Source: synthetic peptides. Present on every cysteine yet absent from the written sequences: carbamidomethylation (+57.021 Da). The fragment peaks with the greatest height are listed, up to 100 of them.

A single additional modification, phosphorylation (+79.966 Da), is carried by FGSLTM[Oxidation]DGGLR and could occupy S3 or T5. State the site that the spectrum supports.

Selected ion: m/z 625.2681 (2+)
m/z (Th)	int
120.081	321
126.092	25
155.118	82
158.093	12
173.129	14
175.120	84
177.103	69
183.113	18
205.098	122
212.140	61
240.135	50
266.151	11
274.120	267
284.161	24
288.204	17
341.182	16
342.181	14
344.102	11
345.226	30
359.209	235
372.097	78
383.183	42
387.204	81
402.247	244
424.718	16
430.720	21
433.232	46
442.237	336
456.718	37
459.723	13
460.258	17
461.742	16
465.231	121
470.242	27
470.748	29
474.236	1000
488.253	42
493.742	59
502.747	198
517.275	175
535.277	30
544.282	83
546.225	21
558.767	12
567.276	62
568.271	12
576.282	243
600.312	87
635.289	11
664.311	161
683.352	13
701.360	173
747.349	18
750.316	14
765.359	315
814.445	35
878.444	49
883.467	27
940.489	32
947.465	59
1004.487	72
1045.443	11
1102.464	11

FGS[Phospho]LTM[Oxidation]DGGLR, modified at S3. S3 fits b3 at 372.097, y7 at 765.359 and y8 at 878.444; the alternative, T5, fails to.

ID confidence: 99%
Identified fragments: 120.081 is imm. F | 158.093 is y1-17 | 175.120 is y1 | 177.103 is a2 | 205.098 is b2 | 274.120 is b3-98 | 288.204 is y2 | 344.102 is a3 | 345.226 is y3 | 372.097 is b3 | 383.183 is y7^2+ | 387.204 is b4-98 | 402.247 is y4 | 430.720 is y8-18^2+ | 474.236 is y9-98^2+ | 488.253 is b5-98 | 502.747 is y10-98^2+ | 517.275 is y5 | 576.282 is precursor-98^2+ | 600.312 is y6-64 | 635.289 is b6-98 | 664.311 is y6 | 701.360 is y7-64 | 747.349 is y7-18 | 750.316 is b7-98 | 765.359 is y7 | 814.445 is y8-64 | 878.444 is y8 | 947.465 is y9-98 | 1004.487 is y10-98 | 1045.443 is y9 | 1102.464 is y10